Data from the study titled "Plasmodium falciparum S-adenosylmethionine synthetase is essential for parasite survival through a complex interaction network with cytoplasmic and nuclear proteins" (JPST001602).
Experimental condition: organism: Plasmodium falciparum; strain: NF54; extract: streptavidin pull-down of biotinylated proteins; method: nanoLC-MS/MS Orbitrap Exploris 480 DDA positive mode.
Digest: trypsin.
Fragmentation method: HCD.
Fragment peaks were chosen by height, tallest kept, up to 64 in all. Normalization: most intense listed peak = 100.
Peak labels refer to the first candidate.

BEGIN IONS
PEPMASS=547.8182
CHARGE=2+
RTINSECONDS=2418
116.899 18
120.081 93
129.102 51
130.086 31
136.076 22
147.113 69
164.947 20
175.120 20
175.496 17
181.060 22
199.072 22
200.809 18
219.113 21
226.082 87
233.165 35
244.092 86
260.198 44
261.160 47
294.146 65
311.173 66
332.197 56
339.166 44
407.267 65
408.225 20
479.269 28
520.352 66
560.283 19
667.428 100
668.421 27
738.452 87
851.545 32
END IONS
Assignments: 667.428 y5; 120.081 Imm-F; 226.082 b2-H2O; 738.452 y6; 244.092 b2; 147.113 y1; 520.352 y4; 407.267 y3; 332.197 int(IAF); 129.102 y1-H2O; 261.160 int(FI); 339.166 b3-H2O; 260.198 y2; 233.165 int(FI-CO); 851.545 y7; 130.086 y1-NH3; 479.269 int(AFIF); 219.113 int(AF)
Interpretation: ENIAFIFLK (confident)
Modifications: none | Theoretical neutral mass: 1093.6172 Da | Matched intensity: 75% | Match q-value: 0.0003 | Precursor neutral mass: 1093.622 Da | Order not shown by the fragments: E1-N2